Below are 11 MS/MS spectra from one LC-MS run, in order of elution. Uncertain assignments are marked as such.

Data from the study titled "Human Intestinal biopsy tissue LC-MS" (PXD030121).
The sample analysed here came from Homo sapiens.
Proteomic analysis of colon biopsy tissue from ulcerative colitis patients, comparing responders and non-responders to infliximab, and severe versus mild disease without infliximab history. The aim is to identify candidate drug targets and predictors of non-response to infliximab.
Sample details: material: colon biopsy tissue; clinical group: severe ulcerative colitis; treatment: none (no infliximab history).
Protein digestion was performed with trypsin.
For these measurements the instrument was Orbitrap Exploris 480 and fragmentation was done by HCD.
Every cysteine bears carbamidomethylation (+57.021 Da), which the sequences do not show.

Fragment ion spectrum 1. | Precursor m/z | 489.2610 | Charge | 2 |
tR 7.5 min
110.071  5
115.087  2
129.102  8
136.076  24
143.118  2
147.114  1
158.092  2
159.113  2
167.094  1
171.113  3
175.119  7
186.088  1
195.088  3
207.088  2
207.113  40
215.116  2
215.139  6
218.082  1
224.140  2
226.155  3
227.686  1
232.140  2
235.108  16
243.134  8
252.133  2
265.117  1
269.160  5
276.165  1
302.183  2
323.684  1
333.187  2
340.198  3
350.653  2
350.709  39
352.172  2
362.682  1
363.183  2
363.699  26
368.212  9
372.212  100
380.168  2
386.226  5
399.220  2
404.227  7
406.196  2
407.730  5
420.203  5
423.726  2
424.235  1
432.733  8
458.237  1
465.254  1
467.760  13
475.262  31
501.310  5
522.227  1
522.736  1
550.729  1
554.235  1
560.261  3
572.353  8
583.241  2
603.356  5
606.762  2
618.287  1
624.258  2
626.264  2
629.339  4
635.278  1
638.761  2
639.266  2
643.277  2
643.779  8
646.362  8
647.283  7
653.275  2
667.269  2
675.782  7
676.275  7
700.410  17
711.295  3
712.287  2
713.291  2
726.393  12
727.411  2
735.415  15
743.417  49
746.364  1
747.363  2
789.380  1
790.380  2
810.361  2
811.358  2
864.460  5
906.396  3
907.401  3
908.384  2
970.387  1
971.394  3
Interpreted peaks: y1 175.12, y3 333.19, y4 404.23, y5 475.26, y6 646.36, y6++ 323.68, y7 743.42, y7++ 372.21, y8++ 407.73, b2 235.11, b4++ 252.13, y1-NH3 158.09, y5-NH3 458.24, y6-NH3 629.34, y7-NH3 726.39, y7-NH3++ 363.70, y8-NH3++ 399.22, a2 207.11, internal-PK[+43.0058] 269.16, internal-APK[+43.0058] 340.20, imm(Y) 136.08
Best hit: YAPK[+43.0058]AASAR
ID confidence: 90%
Elemental formula: C42H68N14O13; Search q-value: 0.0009; Residues whose order the peaks leave open: S7-A8

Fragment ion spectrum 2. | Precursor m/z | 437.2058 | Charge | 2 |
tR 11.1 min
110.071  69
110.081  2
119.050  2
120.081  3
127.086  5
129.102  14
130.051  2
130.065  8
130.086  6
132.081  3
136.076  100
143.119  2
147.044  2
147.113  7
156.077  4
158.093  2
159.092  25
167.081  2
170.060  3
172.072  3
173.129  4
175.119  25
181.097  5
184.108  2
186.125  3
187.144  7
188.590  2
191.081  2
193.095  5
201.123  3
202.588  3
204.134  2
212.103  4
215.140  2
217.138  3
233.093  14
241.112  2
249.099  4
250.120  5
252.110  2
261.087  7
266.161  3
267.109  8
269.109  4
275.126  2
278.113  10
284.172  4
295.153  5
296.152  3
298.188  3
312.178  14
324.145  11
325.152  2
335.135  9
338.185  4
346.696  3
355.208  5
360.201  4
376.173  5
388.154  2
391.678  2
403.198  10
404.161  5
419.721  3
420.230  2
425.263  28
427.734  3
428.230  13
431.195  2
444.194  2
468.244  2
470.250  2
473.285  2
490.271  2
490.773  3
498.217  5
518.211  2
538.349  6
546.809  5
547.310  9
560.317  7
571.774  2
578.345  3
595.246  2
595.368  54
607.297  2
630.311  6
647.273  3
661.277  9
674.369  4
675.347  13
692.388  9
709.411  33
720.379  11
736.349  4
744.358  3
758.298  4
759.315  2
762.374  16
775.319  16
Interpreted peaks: y1 147.11, y2 204.13, y4 468.24, y6 736.35, b2 269.11, y1-H2O 129.10, y1-NH3 130.09, y2-H2O 186.13, b3-H2O 388.15, a2 241.11, imm(H) 110.07, imm(Y) 136.08
Best hit: HMHYTGK
ID confidence: 50%

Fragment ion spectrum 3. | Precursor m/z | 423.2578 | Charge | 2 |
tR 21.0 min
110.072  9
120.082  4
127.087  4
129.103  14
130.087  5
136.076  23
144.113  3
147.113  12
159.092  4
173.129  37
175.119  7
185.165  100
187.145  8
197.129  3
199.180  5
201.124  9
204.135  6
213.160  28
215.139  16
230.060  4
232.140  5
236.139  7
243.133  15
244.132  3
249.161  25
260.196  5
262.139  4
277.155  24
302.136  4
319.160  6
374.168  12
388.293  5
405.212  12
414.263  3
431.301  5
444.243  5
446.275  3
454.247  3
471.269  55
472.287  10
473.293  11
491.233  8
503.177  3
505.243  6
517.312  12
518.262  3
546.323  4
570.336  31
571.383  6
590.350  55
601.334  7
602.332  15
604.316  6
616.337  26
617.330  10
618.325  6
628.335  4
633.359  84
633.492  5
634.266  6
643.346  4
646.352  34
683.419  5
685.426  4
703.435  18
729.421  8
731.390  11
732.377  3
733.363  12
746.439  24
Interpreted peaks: y1 147.11, y2 260.20, y3 431.30, y4 546.32, y5 633.36, y6 746.44, b2 213.16, y1-H2O 129.10, y1-NH3 130.09, y3-NH3 414.26, y5-NH3 616.34, y6-NH3 729.42, a2 185.17, internal-SDK[+43.0058] 374.17
Best hit: VLSDK[+43.0058]LK
ID confidence: 90%
Elemental formula: C37H68N10O12; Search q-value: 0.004; Residues whose order the peaks leave open: none

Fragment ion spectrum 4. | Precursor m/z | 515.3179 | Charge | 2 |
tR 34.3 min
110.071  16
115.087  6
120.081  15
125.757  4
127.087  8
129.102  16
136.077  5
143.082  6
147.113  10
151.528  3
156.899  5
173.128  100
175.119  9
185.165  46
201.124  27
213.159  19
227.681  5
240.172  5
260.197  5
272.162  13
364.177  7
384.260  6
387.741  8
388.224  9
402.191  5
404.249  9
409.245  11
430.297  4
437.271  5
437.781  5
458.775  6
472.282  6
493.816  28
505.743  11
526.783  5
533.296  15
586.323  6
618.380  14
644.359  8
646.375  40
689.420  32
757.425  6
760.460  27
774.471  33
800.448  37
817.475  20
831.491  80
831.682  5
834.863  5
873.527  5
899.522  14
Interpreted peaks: y1 147.11, y2 260.20, y4 404.25, y5 533.30, y6 646.38, y7 817.48, y7++ 409.25, y8++ 458.78, b2 213.16, b3 384.26, y1-H2O 129.10, y7-NH3 800.45, y8-NH3 899.52, b4-H2O++ 240.17, a2 185.17
Best hit: LVK[+43.0058]LESGLK
ID confidence: 90%
Elemental formula: C46H84N12O14; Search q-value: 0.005; Residues whose order the peaks leave open: S6-G7

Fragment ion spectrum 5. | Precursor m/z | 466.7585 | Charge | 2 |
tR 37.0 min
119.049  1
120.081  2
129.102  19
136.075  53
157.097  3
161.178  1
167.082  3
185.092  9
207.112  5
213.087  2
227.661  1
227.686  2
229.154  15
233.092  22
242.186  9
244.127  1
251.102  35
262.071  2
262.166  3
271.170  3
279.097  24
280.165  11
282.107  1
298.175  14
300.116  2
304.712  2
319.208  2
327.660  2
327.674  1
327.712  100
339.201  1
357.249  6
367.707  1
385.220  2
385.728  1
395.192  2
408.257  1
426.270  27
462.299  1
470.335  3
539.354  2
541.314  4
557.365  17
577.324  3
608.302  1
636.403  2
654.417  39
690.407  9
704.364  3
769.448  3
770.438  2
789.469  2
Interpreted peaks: y2 229.15, y3 357.25, y4 470.34, y5 557.37, y6 654.42, y6++ 327.71, y7 769.45, b2 279.10, b6 704.36, y5-H2O 539.35, y6-H2O 636.40, a2 251.10, internal-PS-CO 157.10, internal-PS-H2O 167.08, internal-PS 185.09, internal-DP 213.09, internal-LK 242.19, internal-PSL-H2O 280.17, internal-DPS-H2O 282.11, internal-PSL 298.18, internal-DPS 300.12, internal-PSLK 426.27, imm(Y) 136.08
Best hit: YDPSLKPL
ID confidence: 99%
Elemental formula: C44H69N9O13; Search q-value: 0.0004; Residues whose order the peaks leave open: P7-L8

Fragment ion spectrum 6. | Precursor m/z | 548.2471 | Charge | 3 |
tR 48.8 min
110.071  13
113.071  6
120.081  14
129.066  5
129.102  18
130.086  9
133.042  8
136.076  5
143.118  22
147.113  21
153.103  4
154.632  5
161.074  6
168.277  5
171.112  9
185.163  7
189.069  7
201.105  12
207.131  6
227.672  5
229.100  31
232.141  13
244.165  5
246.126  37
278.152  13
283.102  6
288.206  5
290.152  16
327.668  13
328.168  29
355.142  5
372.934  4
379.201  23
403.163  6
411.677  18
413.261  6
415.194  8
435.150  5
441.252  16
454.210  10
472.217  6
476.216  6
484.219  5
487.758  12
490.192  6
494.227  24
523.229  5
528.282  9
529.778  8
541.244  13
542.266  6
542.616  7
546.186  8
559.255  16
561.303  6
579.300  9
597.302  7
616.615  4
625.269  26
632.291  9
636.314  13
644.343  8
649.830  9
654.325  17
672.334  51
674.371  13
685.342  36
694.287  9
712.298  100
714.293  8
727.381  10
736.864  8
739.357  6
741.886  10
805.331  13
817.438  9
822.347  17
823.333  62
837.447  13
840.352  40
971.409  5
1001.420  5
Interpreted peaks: y1 147.11, y2 278.15, y3 379.20, y4 494.23, y5 625.27, y6 712.30, y7 840.35, y8 971.41, y13+++ 472.22, b2 229.10, b3 328.17, b4 441.25, b5 528.28, b7 672.33, y1-H2O 129.10, y1-NH3 130.09, y4-H2O 476.22, y6-H2O 694.29, y7-H2O 822.35, y7-NH3 823.33, y7-H2O++ 411.68, b6-H2O 597.30, b7-H2O 654.33, a2 201.11, a7 644.34, internal-GM-CO 161.07, internal-GM 189.07
Best hit: PMVISSGMQSMDTMK
ID confidence: 99%
Elemental formula: C66H115N17O23S4; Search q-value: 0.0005; Residues whose order the peaks leave open: P1-M2, S6-G7

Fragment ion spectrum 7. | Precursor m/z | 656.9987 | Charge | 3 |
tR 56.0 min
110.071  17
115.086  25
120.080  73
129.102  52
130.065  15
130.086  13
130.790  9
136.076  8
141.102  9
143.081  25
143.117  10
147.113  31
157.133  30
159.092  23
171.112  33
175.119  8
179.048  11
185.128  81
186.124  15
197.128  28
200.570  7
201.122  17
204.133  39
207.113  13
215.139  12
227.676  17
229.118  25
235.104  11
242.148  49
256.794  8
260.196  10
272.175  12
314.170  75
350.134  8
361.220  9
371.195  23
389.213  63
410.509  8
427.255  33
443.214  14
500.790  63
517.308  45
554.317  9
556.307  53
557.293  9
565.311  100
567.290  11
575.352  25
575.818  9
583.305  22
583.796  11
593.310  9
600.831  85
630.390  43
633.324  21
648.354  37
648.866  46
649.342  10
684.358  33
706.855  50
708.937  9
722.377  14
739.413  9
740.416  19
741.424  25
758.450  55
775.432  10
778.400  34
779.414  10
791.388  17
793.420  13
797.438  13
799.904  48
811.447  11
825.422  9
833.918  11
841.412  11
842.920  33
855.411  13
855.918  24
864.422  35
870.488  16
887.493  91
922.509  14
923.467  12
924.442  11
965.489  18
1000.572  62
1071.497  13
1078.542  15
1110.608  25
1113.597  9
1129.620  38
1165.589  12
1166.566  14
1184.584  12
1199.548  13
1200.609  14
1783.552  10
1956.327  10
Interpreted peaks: y1 147.11, y2 260.20, y5 575.35, y8 965.49, y10++ 575.82, y11++ 633.32, y12++ 706.86, y13++ 799.90, y14++ 864.42, b2 143.08, b3 242.15, b4 371.20, b15++ 855.41, y1-H2O 129.10, y1-NH3 130.09, y13-NH3++ 791.39, y14-NH3++ 855.92, a2 115.09, imm(F) 120.08, imm(W) 159.09
Best hit: AAVEWFDGKDFQGSK[+43.0058]LK
ID confidence: 75%

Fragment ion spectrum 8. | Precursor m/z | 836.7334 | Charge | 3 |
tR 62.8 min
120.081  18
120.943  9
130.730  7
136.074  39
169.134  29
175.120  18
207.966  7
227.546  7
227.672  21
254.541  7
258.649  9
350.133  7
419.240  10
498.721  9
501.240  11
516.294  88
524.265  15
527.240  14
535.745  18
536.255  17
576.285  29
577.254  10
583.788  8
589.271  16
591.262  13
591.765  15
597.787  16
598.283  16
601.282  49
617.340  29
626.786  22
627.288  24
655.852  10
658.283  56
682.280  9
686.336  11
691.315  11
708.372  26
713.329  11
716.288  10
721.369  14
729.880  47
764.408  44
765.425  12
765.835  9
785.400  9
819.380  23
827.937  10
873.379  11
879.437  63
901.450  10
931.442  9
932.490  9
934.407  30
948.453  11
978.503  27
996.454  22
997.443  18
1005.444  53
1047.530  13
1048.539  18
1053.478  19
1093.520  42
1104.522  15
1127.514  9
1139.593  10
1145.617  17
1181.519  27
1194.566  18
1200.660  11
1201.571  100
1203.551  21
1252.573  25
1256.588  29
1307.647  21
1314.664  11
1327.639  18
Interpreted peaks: y1 175.12, y4 576.29, y5 691.32, y6 819.38, y7 934.41, y8 1005.44, y9 1104.52, y10 1201.57, y10++ 601.28, y11 1314.66, b6 785.40, b7 948.45, b8 1047.53, b8++ 524.27, b9 1194.57, b9++ 597.79, b10 1307.65, b7-NH3 931.44, b9-NH3++ 589.27, imm(F) 120.08, imm(Y) 136.07
Best hit: FTDHLK[+43.0058]YVM[+15.9949]LPVADQDQCIR
ID confidence: 85%
Elemental formula: C109H170N30O34S2; Residues whose order the peaks leave open: F1-K6, Q17-I19

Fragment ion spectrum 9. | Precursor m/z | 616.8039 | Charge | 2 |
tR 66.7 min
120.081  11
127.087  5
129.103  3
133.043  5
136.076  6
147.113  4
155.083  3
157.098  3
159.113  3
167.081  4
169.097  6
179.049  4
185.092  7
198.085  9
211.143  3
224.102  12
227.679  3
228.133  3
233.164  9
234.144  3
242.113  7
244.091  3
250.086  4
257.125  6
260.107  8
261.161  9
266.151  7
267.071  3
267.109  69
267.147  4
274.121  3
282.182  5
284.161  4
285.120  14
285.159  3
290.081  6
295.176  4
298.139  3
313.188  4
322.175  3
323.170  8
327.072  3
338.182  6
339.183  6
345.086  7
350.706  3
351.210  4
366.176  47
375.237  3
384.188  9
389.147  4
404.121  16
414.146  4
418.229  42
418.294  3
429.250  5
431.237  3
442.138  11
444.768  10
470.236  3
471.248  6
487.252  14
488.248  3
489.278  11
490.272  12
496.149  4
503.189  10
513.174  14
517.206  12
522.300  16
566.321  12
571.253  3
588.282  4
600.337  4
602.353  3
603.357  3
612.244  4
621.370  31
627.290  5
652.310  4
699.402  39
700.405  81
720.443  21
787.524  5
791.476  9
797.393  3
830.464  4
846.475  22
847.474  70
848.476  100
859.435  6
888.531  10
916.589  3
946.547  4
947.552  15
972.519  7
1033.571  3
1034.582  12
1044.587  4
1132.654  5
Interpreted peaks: y3 375.24, y4 522.30, y5 621.37, y6 720.44, y7 791.48, y8 888.53, y8++ 444.77, b3 345.09, b4 442.14, b5 513.17, b6 612.24, y5-H2O 603.36, b3-H2O 327.07, b5-NH3 496.15, a1 133.04, a4 414.15, imm(F) 120.08
Best hit: CSN[-17.0265]PAVVFVTR
ID confidence: 40%

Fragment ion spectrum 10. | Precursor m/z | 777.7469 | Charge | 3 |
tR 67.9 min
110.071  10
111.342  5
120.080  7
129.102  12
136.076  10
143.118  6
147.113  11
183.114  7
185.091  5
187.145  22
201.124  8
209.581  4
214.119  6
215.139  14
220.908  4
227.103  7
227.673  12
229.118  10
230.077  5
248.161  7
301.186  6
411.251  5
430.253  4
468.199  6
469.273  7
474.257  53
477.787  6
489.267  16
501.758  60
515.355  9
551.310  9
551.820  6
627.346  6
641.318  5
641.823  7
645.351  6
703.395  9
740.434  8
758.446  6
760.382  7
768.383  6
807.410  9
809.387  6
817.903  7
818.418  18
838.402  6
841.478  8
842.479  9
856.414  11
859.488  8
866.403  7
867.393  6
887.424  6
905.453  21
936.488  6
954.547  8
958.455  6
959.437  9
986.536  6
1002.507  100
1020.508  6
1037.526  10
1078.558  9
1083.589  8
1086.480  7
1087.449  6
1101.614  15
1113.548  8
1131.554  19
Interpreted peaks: y1 147.11, y4 489.27, y6 703.40, y7 818.42, y8 905.45, y9 1002.51, y9++ 501.76, y10 1131.55, b2 215.14, b6 645.35, b7 758.45, b8 859.49, b8++ 430.25, b10 1101.61, b10++ 551.31, y1-H2O 129.10, y10-H2O 1113.55, b6-H2O 627.35, b7-H2O 740.43, b8-H2O 841.48, b9-H2O 954.55, b9-H2O++ 477.79, b10-H2O 1083.59, a2 187.15, internal-PS 185.09, internal-EV-CO 201.12, internal-NV 214.12, internal-EP 227.10, internal-EV 229.12, b8-H2O isotope 842.48
Best hit: TLTGK[+43.0058]TITLEVEPSDTIENVK
ID confidence: 80%

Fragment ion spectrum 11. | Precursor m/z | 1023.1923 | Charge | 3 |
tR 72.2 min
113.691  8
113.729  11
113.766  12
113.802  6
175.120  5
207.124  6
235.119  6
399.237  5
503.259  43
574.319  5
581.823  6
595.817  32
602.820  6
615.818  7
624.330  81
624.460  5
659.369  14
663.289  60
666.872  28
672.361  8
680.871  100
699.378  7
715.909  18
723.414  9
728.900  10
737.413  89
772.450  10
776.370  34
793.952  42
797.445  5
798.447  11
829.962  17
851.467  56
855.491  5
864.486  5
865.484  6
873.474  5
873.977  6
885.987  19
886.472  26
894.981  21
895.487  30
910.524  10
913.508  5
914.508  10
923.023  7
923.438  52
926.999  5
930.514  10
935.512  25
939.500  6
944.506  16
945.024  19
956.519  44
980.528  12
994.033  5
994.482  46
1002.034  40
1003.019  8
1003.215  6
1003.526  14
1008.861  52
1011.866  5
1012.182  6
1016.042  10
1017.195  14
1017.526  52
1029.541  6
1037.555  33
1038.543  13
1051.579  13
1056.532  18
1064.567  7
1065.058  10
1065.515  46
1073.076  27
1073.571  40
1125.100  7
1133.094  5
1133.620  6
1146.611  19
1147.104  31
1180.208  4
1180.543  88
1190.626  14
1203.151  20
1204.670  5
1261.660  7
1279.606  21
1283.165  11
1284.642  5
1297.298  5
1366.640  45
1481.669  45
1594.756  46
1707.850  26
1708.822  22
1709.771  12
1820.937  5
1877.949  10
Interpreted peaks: y1 175.12, y5 503.26, y6 663.29, y7 776.37, y8 923.44, y9 994.48, y10 1065.52, y11 1180.54, y12 1279.61, y13 1366.64, y14 1481.67, y15 1594.76, y16 1707.85, y17 1820.94, y18 1877.95, y20++ 1056.53, b3 399.24, b5 699.38, b6 798.45, b8 956.52, b10 1190.63, b10++ 595.82, b11++ 624.33, b12++ 680.87, b13++ 737.41, b14++ 793.95, b15++ 851.47, b16++ 894.98, b17++ 944.51, b18++ 1002.03, b19++ 1037.56, b20++ 1073.08, b21++ 1146.61, b22++ 1203.15, b23++ 1283.17, b8-NH3 939.50, b11-NH3++ 615.82, b12-NH3++ 672.36, b13-NH3++ 728.90, b16-H2O++ 885.99, b16-NH3++ 886.47, b17-H2O++ 935.51, b20-NH3++ 1064.57, prec-H2O+++ 1017.20, prec-NH3+++ 1017.53, internal-PH-CO 207.12, internal-PH 235.12, b16++ isotope 895.49, b20++ isotope 1073.57, b21++ isotope 1147.10
Best hit: RLEK[+43.0058]EVGTPHGIILDSVDAAFICPGSSR
ID confidence: 85%
Elemental formula: C132H215N39O43S; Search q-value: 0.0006; Residues whose order the peaks leave open: R1-E3, K4-E5, G7-T8, P9-H10, P24-S27